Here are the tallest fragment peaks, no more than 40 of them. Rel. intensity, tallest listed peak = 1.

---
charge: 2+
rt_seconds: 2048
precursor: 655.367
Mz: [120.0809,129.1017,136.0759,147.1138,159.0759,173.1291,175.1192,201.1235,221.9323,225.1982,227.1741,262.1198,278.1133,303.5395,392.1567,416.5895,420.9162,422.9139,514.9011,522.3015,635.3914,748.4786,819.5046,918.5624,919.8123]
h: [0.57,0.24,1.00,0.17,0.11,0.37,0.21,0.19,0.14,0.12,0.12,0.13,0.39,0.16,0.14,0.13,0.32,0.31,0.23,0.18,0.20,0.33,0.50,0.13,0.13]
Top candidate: YNNVAILTVFR (0.99)
PTMs: none
Elemental formula: C61H96N16O16
Share of listed intensity explained: 67%
Backbone bonds with an ion: 7 of 10
Protein: Uncharacterized protein (H312_01275, A0A059F2P8)
Location: 41-51
Matched peaks: {"Y immonium": 136.0759, "F immonium": 120.0809, "y7": 819.5046, "b2": 278.1133, "internal-TV-CO": 173.1291, "y6": 748.4786, "y1": 175.1192, "y5": 635.3914, "internal-TV": 201.1235, "y4": 522.3015, "b3": 392.1567, "y8": 918.5624, "internal-IL": 227.1741}

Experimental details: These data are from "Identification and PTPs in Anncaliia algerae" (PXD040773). The sample analysed here came from Anncaliia algerae. Sample conditions: material: purified polar tubes from germinated spores; extract: total extract: 2.5% SDS with 100 mM DTT. Peptides were generated by digestion with trypsin. Spectra were acquired by HCD fragmentation; the instrument was Q Exactive HF.